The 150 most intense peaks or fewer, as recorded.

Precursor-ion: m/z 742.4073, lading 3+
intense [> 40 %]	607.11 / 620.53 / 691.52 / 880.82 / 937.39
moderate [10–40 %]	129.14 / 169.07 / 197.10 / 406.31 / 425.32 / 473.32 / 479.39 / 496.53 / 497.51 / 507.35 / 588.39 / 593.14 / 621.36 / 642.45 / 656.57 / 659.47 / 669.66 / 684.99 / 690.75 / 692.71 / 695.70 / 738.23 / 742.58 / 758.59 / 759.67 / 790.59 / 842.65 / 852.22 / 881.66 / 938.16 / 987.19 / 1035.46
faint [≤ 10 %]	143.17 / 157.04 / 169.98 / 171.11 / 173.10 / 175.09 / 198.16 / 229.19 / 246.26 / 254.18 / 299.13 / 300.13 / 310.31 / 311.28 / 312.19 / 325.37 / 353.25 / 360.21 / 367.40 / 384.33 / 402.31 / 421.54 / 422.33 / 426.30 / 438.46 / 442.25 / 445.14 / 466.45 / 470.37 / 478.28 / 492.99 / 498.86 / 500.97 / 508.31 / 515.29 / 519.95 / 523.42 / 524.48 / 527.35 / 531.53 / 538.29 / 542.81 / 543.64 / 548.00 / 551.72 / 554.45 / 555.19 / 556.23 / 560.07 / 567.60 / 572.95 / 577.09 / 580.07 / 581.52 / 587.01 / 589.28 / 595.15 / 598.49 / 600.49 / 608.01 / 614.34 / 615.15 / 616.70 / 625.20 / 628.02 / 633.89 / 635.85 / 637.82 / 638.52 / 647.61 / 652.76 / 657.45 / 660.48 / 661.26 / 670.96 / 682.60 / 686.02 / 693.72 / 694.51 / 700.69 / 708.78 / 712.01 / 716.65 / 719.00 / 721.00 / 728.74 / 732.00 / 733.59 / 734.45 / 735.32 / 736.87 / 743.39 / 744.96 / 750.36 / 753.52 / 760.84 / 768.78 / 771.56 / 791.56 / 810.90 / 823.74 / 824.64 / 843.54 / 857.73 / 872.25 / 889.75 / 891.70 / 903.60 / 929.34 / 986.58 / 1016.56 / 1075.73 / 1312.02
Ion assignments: 937.39 y17++, 880.82 y16++, 659.47 y6, 758.59 y7, 690.75 y19+++, 588.39 y5, 1035.46 y19++, 642.45 y6-NH3, 852.22 y15++, 473.32 y4, 129.14 a2, 684.99 b13++, 759.67 y7 isotope, 175.09 y1, 625.20 y17+++, 466.45 b5, 986.58 y18++, 523.42 b6, 660.48 y6 isotope, 254.18 b3, 353.25 b4, 589.28 y5 isotope, 360.21 y3
Proposed sequence: GVPVLGGFRDLEQVVADLANR
Confidence: 99%
Modifications: none; Formula: C98H161N29O30; Precursor error: +1.6 ppm; Protein: Polysaccharide biosynthesis protein (KEC54_11645, A0A2N9AT10); Position in protein: 194-214; Taxon: Methylorubrum extorquens; Observed mass: 2224.200 Da

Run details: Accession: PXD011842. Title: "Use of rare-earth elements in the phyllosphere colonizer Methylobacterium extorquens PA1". Sample: Methylorubrum extorquens PA1. Experimental condition: strain: PA1; material: bacterial cells. The sample was digested using trypsin. For these measurements the instrument was Orbitrap Fusion and fragmentation was done by HCD. Fragment masses are of low resolution, good to about 0.5 m/z.